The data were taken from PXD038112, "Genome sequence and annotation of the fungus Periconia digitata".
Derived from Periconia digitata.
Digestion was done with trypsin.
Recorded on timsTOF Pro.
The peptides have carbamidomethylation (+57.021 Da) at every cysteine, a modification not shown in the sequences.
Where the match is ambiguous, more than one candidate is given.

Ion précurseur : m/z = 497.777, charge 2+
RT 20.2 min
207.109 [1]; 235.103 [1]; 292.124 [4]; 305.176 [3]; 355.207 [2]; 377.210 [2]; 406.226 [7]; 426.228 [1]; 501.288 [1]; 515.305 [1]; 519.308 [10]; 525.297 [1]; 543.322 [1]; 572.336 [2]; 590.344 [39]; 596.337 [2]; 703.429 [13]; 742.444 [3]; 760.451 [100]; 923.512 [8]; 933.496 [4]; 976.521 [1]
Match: AYGIALTSAK
Posterior probability: 99%
Modified residues: none; Chemical formula: C45H75N11O14; Calculated mass: 993.5495 Da; Backbone bonds with an ion: 7 of 9; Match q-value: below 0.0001; Source protein: Plasma membrane ATPase (PDIGIT_LOCUS4221, A0A9W4U9B9); Residues: 306-315; Species: Periconia digitata; Neutral mass: 993.539 Da; Stretches of unproven order: S8-K10
Fragment matches: 305.18 y3 | 406.23 y4 | 519.31 y5 | 590.34 y6 | 703.43 y7 | 760.45 y8 | 923.51 y9 | 235.10 b2 | 292.12 b3 | 572.34 y6-H2O | 742.44 y8-H2O | 207.11 a2